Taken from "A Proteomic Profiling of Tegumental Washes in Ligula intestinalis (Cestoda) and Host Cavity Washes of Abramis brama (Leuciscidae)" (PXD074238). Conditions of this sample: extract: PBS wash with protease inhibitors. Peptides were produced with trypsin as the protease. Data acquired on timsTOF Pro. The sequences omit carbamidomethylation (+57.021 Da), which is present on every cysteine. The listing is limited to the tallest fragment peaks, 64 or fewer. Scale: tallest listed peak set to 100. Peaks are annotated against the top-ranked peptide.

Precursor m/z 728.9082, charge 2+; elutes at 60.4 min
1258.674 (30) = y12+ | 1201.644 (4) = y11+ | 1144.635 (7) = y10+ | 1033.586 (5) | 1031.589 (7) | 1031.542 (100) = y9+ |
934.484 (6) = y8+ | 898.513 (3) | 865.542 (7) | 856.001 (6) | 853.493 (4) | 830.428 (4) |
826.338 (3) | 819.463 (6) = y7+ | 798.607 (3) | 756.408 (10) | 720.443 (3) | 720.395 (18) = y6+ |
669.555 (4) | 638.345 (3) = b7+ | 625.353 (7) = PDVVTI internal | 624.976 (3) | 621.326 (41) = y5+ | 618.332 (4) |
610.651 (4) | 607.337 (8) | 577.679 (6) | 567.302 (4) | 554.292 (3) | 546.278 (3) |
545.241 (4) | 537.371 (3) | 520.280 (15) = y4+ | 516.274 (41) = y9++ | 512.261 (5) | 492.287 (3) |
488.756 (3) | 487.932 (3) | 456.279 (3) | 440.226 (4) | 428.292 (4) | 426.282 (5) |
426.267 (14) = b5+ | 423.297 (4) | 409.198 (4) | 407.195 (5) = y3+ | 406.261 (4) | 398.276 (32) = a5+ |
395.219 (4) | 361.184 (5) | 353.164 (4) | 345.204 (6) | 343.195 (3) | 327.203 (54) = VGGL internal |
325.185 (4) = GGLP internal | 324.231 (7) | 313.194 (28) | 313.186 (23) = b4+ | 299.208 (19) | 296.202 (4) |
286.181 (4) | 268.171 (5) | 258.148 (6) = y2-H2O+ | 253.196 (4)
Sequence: VVGGLPDVVTIMEK
Confidence: 0.99
Other contenders: none
Modified residues: none
Mass error: +0.8 ppm
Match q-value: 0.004